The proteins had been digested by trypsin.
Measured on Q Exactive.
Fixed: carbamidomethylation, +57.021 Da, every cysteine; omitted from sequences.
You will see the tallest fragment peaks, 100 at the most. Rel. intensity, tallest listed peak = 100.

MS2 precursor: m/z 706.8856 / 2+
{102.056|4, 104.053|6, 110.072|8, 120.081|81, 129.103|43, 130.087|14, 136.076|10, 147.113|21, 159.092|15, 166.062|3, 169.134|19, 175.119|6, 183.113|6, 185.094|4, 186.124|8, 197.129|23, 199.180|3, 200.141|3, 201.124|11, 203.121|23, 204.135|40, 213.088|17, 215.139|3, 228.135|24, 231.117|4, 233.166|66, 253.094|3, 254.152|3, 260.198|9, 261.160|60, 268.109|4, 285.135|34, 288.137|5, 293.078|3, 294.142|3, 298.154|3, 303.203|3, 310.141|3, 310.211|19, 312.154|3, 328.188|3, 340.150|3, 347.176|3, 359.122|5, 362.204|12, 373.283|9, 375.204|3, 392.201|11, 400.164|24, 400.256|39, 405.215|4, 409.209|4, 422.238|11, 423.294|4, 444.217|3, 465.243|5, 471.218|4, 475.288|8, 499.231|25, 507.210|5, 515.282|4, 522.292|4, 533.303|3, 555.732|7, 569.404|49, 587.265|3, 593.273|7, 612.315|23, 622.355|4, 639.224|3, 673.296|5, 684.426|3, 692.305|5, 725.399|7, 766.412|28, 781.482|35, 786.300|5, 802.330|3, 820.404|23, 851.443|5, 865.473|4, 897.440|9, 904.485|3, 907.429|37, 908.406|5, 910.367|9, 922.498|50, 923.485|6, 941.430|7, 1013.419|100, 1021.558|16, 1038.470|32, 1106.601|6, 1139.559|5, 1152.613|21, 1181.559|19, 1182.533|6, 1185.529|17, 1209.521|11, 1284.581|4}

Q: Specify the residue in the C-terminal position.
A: K, lysine.

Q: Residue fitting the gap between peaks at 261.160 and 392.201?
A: With a residue mass of 131.040, methionine (M) matches the gap of 131.041.

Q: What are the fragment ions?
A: y1 +K 147.113, y3 +SQ 362.204, y4 +L 475.288, y5 +F 622.355, y7 +GS 766.412, y8 +V 865.473, y9 +G 922.498, y10 +V 1021.558, y11 +M 1152.613, b2 +FI 261.160, b3 +M 392.201, y1-18 129.103, y1-17 130.087, y9-18 904.485, a2 233.166, MVG internal 288.137, GSFL internal 405.215, immonium M 104.053, immonium F 120.081

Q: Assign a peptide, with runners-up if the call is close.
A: FIMVGVGSFLSQK (confidence 99%)
Likely also present: FHDVLLGDIEWKNEDINPDPVLLK (4+, m/z 705.62): y2 260.198, b2 285.135, y3 373.283, b3 400.164, b4 499.231, y5 569.404, b5 612.315, y6 684.426, b6 725.399, y7 781.482